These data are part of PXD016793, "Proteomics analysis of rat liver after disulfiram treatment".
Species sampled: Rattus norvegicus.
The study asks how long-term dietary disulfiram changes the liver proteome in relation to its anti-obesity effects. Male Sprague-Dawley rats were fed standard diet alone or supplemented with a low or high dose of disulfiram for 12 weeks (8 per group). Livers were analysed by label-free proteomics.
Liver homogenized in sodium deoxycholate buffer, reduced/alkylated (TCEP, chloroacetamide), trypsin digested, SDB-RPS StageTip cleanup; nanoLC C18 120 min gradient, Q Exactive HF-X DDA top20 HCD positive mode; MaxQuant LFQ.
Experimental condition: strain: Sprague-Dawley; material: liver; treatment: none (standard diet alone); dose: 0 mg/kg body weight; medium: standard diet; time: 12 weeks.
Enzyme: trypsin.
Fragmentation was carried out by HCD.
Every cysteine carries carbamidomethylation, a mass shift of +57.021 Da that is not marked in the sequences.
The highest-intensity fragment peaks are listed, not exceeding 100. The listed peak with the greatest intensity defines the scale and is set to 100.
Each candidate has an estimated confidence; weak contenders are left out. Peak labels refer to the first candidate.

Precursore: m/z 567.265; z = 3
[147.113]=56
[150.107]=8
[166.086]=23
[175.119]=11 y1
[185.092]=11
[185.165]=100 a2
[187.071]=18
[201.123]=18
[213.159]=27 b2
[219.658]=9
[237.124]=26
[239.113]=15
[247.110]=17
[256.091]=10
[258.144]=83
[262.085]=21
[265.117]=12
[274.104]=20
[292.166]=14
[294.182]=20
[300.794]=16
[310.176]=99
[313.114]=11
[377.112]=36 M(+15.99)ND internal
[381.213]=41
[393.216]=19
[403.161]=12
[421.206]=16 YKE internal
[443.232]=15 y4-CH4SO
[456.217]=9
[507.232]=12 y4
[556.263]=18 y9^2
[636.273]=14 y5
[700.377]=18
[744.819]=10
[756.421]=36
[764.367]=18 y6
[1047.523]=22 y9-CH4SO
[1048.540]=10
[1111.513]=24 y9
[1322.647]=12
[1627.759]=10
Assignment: IVM(+15.99)NDPSYKENAM(+15.99)R (90%)
Elemental formula: C70H114N20O25S2 | Theoretical neutral mass: 1698.7705 Da | Matched intensity: 32% | Cleavages seen: 6 of 13 | Protein match: UDP-glucuronosyltransferase 2B1 (Ugt2b1, P09875) | Organism: Rattus norvegicus | Order taken from the database: I1-V2, M3-D5, P6-Y8, N11-M13